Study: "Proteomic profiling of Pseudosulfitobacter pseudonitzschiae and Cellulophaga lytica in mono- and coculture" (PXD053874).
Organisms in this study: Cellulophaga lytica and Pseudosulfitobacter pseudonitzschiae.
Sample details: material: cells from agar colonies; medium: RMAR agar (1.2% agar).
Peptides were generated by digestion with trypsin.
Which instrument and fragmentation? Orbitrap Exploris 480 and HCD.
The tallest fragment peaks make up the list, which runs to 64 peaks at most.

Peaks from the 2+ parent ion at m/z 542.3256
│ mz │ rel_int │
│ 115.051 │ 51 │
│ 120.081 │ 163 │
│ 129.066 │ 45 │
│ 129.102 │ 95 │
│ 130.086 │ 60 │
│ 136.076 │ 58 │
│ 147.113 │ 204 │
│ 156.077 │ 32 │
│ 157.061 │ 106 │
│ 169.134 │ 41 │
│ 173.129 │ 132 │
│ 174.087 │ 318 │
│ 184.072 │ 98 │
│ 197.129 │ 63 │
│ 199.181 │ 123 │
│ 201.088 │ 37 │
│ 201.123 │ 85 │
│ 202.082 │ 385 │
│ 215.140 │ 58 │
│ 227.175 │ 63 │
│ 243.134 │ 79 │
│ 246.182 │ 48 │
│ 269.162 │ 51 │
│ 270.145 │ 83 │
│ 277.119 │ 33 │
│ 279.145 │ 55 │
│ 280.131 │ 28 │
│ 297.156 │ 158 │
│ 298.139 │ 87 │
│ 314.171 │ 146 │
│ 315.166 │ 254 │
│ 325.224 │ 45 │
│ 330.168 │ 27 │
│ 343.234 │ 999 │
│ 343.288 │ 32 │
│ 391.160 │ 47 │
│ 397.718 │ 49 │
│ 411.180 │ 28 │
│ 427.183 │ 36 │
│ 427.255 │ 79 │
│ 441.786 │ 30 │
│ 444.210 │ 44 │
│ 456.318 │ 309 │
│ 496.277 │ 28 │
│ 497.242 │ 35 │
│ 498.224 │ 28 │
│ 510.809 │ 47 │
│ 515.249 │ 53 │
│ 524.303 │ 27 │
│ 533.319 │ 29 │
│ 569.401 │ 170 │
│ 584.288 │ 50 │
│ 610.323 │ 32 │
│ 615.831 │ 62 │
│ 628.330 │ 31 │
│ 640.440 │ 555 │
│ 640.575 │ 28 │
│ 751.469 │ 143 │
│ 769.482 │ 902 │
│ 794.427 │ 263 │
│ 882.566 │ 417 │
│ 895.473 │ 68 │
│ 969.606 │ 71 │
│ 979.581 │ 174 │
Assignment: NSLEAILPVK
Certainty: high
Modifications: none
Monoisotopic mass: 1082.6336 Da
Error: +2.8 ppm
Intensity explained: 80%
Bonds covered: 9 of 9
Source protein: DNA mismatch repair protein MutS (mutS, F0RD50)
Protein positions: 374-383
Measured neutral mass: 1082.637 Da
Peak identities: 129.102 y1-H2O; 130.086 y1-NH3; 147.113 y1; 169.134 PV-CO internal; 173.129 SL-CO internal; 174.087 a2; 184.072 b2-H2O; 197.129 PV internal; 199.181 IL-CO internal; 201.088 EA internal; 201.123 SL internal; 202.082 b2; 215.140 LE-CO internal; 227.175 IL internal; 243.134 LE internal; 246.182 y2; 297.156 b3-H2O; 298.139 b3-NH3; 314.171 LEA internal; 315.166 b3; 325.224 y3-H2O; 330.168 SLE internal; 343.234 y3; 427.183 b4-NH3; 427.255 LEAI internal; 441.786 y8^2; 444.210 b4; 456.318 y4; 498.224 b5-NH3; 515.249 b5; 533.319 precursor-H2O^2; 569.401 y5; 610.323 b6-H2O; 628.330 b6; 640.440 y6; 751.469 y7-H2O; 769.482 y7; 882.566 y8; 969.606 y9